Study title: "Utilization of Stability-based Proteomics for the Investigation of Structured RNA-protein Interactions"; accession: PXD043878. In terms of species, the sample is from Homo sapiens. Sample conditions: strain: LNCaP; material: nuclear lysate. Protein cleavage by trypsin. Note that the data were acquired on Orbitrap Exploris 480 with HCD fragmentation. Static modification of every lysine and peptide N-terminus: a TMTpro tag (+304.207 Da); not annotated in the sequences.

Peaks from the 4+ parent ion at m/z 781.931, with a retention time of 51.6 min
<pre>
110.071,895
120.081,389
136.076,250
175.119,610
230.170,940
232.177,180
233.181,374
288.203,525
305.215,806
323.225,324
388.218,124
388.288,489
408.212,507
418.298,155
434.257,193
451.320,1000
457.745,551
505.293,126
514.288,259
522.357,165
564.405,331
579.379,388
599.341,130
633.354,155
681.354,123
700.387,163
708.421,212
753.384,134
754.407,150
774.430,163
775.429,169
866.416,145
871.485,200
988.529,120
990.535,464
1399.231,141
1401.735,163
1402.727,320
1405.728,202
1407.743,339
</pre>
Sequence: EAQSTARELEVMTAKYEGAK
Posterior probability: 90%
Monoisotopic mass: 3123.7056 Da
Share of listed intensity explained: 28%
Cleavages seen: 8 of 19
Residues the ladder does not order: S4-K15
Fragment annotation:
136.076 → imm Y
305.215 → tag ion
434.257 → b1
451.320 → y1
505.293 → b2
522.357 → y2
579.379 → y3
633.354 → b3
708.421 → y4
871.485 → y5
1401.735 → b10-H2O